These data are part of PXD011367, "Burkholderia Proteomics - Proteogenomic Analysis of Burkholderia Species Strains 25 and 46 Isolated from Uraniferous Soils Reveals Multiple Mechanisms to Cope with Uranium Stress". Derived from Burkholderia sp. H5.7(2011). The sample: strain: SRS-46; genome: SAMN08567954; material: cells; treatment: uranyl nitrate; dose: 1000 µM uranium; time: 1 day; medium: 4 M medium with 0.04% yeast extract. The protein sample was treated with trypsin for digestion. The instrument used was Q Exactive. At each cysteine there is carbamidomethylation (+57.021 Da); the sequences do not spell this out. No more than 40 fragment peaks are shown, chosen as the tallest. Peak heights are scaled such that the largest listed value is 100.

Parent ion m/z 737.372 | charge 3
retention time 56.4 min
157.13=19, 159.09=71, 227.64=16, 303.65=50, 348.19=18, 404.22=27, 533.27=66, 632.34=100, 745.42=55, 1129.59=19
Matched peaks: 404.22 = y4 | 533.27 = y5 | 632.34 = y6 | 745.42 = y7 | 1129.59 = y10 | 348.19 = b3 | 157.13 = a2 | 159.09 = W immonium
Peptide: AIYATAFEVDPTWLVEAASR
Estimated confidence: fairly confident
Formula: C102H152N24O31
Monoisotopic mass: 2209.1055 Da
Cleavages seen: 6 of 19
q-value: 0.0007
Residues the ladder does not order: A1-Y3, A4-D10, P11-W13, A17-R20